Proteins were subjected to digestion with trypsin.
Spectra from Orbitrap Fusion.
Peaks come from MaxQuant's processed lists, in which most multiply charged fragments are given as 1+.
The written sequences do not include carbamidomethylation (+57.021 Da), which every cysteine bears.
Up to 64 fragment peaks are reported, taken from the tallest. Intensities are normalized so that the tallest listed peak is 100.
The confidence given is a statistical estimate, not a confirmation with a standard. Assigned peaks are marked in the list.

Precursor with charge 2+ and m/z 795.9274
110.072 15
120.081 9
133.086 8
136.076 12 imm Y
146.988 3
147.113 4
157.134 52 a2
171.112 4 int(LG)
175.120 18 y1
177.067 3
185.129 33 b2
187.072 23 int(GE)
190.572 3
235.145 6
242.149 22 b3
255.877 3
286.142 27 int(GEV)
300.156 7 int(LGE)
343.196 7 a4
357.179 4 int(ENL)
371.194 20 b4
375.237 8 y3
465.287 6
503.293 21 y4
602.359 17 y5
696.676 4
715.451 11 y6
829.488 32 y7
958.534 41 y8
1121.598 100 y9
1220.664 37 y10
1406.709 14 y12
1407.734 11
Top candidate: ALGEVYENLVQTVR [0.99]
Theoretical neutral mass: 1589.8413 Da; Explained intensity: 87%; Bond coverage: 11 of 13; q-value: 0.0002; Order taken from the database: A1-L2, T12-V13